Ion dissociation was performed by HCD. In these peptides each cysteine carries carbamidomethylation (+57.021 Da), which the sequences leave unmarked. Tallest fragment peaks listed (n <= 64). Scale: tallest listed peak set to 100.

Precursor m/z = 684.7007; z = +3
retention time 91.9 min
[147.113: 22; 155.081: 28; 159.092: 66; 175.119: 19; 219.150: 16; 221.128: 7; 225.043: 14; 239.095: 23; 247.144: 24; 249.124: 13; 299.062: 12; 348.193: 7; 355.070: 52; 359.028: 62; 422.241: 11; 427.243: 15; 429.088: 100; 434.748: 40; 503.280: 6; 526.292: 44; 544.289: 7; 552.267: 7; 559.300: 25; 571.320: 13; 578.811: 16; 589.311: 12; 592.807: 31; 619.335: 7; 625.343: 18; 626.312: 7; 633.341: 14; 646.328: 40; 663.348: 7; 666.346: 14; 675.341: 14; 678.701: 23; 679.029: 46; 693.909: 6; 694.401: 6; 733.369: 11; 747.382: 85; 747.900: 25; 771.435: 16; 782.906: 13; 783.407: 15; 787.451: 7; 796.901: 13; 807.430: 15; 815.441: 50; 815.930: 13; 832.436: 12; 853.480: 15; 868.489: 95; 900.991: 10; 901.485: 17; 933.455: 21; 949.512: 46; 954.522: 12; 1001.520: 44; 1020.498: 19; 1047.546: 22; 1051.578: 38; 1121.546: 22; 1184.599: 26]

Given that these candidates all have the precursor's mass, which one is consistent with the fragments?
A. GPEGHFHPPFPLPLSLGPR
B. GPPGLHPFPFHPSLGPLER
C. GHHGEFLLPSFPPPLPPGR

Answer: B
How many b and y ions match? 4 for A, 16 for B and 2 for C.

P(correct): 99%
Ions assigned: {"175.12": "y1", "571.32": "y5", "771.44": "y7", "868.49": "y8", "434.75": "y8++", "503.28": "y9++", "625.34": "y11++", "815.93": "y14++", "900.99": "y16++", "949.51": "y17++", "633.34": "y17+++", "155.08": "b2", "422.24": "b5", "559.30": "b6", "1047.55": "b10", "1184.60": "b11", "592.81": "b11++", "678.70": "precursor-H2O+++", "679.03": "precursor-NH3+++", "626.31": "internal PFPFH", "901.49": "y16++ M+1"}